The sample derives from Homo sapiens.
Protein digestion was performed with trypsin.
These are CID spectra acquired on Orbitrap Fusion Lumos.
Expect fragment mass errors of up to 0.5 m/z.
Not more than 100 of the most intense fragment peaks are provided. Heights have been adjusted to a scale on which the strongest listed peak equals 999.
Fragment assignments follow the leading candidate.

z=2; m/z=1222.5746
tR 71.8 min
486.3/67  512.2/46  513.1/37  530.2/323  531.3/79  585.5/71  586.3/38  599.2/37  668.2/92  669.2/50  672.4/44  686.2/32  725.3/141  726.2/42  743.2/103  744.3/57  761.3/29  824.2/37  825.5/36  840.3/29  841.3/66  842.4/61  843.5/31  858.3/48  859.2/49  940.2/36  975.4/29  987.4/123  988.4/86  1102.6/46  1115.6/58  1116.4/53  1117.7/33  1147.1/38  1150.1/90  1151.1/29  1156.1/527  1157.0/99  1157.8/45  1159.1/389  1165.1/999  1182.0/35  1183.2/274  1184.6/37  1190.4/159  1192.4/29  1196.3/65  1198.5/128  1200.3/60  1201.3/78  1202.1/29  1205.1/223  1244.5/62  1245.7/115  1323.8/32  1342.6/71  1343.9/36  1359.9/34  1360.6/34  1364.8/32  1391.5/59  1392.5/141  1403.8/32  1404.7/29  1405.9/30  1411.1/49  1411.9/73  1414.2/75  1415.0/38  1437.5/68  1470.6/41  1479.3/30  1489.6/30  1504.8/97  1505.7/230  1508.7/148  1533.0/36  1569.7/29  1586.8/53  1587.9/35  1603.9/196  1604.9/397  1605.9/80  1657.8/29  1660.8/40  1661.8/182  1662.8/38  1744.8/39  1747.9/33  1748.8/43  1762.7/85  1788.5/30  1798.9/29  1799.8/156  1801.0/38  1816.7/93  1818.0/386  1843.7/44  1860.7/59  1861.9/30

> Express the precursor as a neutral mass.
By the relation M = (m/z − 1.00728) × 2, M is 2443.135 Da.

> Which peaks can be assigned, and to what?
530.2 y6 | 486.3 b2 | 585.5 b3 | 672.4 b4 | 987.4 b6 | 1115.6 b7 | 1244.5 b8 | 1391.5 b9 | 1504.8 b10 | 1603.9 b11 | 1660.8 b12 | 1747.9 b13 | 512.2 y6-18 | 599.2 y7-98 | 686.2 y8-98 | 743.2 y9-98 | 824.2 y9-17 | 1102.6 y12-98 | 1569.7 y15-17 | 1860.7 y18-98 | 1816.7 b14-98 | 531.3 y6 M+1 | 744.3 y9-98 M+1 | 988.4 b6 M+1 | 1748.8 b13 M+1 | 1861.9 y18-98 M+1

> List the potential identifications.
1. [+229.1629]-QQVSWEQEFLVGSS[+79.9663]PGGSGR (prob. 0.95)

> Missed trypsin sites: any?
Missed sites: 0.

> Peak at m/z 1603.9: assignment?
mz=1603.9; ion=b11; description=the first 11 residues (QQVSWEQEFLV), charge 1+

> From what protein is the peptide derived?
Spindlin interactor and repressor of chromatin-binding protein (SPINDOC, Q9BUA3), residues 69 to 88.